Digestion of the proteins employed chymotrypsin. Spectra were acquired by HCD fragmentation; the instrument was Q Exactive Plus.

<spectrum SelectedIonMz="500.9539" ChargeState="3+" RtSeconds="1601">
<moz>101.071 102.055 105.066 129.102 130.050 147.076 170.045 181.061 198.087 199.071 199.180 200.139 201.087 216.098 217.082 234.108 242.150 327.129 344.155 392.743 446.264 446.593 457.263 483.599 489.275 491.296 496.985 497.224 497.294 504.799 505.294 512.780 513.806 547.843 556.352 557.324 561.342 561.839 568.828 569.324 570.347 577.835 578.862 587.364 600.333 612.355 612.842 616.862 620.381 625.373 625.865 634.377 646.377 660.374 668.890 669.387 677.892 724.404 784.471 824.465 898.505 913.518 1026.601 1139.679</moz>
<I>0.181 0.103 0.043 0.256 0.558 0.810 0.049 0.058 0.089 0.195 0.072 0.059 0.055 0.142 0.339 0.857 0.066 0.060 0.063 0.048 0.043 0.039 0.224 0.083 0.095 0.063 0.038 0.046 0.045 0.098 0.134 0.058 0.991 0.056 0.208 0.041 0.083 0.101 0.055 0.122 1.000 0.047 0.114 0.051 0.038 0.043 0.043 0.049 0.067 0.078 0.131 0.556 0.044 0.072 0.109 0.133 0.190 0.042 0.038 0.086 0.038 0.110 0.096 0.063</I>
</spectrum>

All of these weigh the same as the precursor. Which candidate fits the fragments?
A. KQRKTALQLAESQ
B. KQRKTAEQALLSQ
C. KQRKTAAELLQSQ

Choose C, KQRKTAAELLQSQ. b and y ions matched to peaks: 4 for A, 5 for B and 12 for C.

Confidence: 0.99
Ions assigned: 147.08: y1, 234.11: y2, 784.47: b7, 392.74: b7^2, 913.52: b8, 457.26: b8^2, 1026.60: b9, 513.81: b9^2, 1139.68: b10, 570.35: b10^2, 634.38: b11^2, 677.89: b12^2, 130.05: y1-NH3, 216.10: y2-H2O, 217.08: y2-NH3, 344.16: y3-H2O, 625.37: b5-NH3, 504.80: b9-H2O^2, 505.29: b9-NH3^2, 561.34: b10-H2O^2, 561.84: b10-NH3^2, 625.87: b11-NH3^2, 668.89: b12-H2O^2, 201.09: int. AE, 242.15: int. LQ, 101.07: imm Q, 102.06: imm E, 669.39: b12-H2O^2 isotope